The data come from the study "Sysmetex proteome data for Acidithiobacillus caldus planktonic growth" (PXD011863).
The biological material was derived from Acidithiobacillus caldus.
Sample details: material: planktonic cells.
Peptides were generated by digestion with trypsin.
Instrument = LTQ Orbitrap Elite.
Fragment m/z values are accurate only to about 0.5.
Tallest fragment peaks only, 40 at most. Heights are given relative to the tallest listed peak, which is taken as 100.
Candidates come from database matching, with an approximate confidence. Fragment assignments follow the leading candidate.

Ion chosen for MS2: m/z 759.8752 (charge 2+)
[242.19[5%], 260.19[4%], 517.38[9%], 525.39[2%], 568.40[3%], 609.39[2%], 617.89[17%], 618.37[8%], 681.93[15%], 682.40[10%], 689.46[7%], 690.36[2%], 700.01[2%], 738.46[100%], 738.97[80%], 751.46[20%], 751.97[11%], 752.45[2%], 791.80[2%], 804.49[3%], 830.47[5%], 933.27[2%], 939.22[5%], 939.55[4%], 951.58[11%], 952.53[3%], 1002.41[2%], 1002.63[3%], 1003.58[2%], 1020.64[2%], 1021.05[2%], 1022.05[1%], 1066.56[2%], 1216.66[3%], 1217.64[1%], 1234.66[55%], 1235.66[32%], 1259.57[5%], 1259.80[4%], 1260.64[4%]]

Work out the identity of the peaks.
y2-H2O+ (242.19); y2+ (260.19); y5+ (517.38); b5+ (568.40); y12++ (617.89); y13++ (681.93); y7+ (689.46); y7+ 13C (690.36); y8+ (804.49); b7+ (830.47); y9+ (951.58); y9+ 13C (952.53); b9+ (1002.63); b9+ 13C (1003.58); y10+ (1066.56); y12-H2O+ (1216.66); y12+ (1234.66); y12+ 13C (1235.66); b12+ (1259.57)

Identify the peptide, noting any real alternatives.
(+43.01)-LKPADFDGDAADLK (highly likely)